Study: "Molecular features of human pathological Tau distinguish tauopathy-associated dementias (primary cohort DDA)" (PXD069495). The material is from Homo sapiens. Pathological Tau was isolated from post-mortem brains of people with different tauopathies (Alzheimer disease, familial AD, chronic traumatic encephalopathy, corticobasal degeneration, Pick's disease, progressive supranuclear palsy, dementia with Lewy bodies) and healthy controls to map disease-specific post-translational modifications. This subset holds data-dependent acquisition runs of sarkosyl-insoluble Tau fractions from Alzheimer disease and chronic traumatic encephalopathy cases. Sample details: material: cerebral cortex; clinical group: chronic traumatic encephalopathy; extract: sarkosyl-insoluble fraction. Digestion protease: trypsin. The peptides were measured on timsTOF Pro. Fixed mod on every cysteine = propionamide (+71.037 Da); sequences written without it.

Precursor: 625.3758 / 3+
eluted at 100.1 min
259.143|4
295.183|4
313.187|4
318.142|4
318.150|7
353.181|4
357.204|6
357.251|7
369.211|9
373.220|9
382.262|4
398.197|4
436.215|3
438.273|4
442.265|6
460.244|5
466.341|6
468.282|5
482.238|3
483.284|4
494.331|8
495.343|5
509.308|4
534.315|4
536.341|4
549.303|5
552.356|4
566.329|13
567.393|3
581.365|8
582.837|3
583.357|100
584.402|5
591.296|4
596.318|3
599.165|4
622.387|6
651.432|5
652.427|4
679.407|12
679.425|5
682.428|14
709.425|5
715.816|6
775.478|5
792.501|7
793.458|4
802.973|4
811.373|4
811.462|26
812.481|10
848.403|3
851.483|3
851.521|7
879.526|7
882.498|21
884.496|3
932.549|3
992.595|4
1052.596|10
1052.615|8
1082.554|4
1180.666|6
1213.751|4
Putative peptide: LSPAVLLQGLAEVPIPTR (firm, 99%)
Mods: none; Formula: C86H148N22O24; Backbone bonds with an ion: 11 of 17; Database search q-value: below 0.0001; From protein: Sodium-driven chloride bicarbonate exchanger (SLC4A10, Q6U841); Position in protein: 352-369; Order taken from the database: L1-A4, P14-I15, P16-R18
Fragment annotation: y2-NH3 259.143; b4 369.211; y3 373.220; b5 468.282; int(PAVLL) 494.331; y5-NH3 566.329; b6 581.365; y5 583.357; int(PAVLLQ) 622.387; y6 682.428; y7-H2O 793.458; y7 811.462; b9 879.526; y8 882.498; b10 992.595; y10 1052.615; y11 1180.666